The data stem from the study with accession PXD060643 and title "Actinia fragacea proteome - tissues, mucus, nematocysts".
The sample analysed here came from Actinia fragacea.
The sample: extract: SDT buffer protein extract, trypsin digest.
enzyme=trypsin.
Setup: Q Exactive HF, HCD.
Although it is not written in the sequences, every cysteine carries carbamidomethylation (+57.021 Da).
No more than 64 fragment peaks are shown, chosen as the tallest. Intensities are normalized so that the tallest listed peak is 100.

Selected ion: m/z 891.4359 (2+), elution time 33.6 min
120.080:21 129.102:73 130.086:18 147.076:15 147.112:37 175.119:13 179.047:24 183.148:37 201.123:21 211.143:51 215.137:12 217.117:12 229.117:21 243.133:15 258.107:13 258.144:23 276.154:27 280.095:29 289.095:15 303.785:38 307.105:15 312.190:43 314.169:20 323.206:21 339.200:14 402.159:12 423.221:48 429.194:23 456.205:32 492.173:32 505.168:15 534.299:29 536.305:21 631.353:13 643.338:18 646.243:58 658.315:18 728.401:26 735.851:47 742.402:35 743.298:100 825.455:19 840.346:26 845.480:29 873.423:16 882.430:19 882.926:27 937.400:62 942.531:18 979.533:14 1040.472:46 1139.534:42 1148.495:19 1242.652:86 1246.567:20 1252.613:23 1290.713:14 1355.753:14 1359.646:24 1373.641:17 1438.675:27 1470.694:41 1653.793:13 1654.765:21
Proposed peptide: KSQGEIVSCQEIFEK
Match probability: 0.99
Chemical formula: C76H124N20O27S
Calculated monoisotopic mass: 1780.8666 Da
Precursor mass error: -5.2 ppm
Matched intensity: 32%
Cleavages seen: 8 of 14
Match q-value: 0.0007
Protein: 60S ribosomal protein L18a (LOC116301669, A0A6P8IIP3)
Residues the ladder does not order: K1-Q3, G4-E5, S8-E11
Peak labels:
120.080 21 immonium F
129.102 73 y1-18
130.086 18 y1-17
147.076 15 ?
147.112 37 y1
175.119 13 ?
179.047 24 ?
183.148 37 ?
201.123 21 ?
211.143 51 ?
215.137 12 ?
217.117 12 ?
229.117 21 ?
243.133 15 ?
258.107 13 ?
258.144 23 y2-18
276.154 27 y2
280.095 29 ?
289.095 15 ?
303.785 38 ?
307.105 15 ?
312.190 43 ?
314.169 20 ?
323.206 21 ?
339.200 14 ?
402.159 12 int SQGE
423.221 48 y3
429.194 23 ?
456.205 32 ?
492.173 32 ?
505.168 15 int SCQE
534.299 29 ?
536.305 21 y4
631.353 13 ?
643.338 18 b6
646.243 58 ?
658.315 18 ?
728.401 26 ?
735.851 47 ?
742.402 35 b7
743.298 100 ?
825.455 19 ?
840.346 26 ?
845.480 29 ?
873.423 16 ?
882.430 19 parent-18^2
882.926 27 parent-17^2
937.400 62 ?
942.531 18 ?
979.533 14 ?
1040.472 46 y8
1139.534 42 y9
1148.495 19 ?
1242.652 86 ?
1246.567 20 b11
1252.613 23 y10
1290.713 14 ?
1355.753 14 ?
1359.646 24 b12
1373.641 17 ?
1438.675 27 y12
1470.694 41 ?
1653.793 13 ?
1654.765 21 ?